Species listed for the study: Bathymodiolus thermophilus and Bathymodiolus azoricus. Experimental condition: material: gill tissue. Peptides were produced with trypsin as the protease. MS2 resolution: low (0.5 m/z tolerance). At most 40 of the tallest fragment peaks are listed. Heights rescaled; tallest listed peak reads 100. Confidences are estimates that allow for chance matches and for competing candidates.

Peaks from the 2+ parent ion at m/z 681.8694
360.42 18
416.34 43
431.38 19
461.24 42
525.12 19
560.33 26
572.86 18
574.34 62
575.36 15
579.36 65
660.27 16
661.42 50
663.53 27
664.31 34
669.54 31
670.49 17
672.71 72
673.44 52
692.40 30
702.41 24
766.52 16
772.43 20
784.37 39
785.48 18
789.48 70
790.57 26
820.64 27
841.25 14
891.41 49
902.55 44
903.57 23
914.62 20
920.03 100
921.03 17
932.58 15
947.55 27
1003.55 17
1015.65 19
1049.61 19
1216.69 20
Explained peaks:
- y3, 360.42
- y4, 431.38
- y5, 560.33
- y6, 661.42
- y7, 789.48
- y8, 902.55
- y9, 1015.65
- y10^2+, 572.86
- b4, 461.24
- b5, 574.34
- b6, 702.41
- b8, 932.58
- b9, 1003.55
- b11, 1216.69
- y7-NH3, 772.43
- parent-H2O^2+, 672.71
- b5 M+1, 575.36
- y7 M+1, 790.57
- y8 M+1, 903.57
Peptide matches:
#1 AFELIQTEANVK [99%]
PTMs: none
Intensity explained: 47%
Bond coverage: 9 of 11
Observed mass: 1361.724 Da
Order taken from the database: A1-F2, N10-V11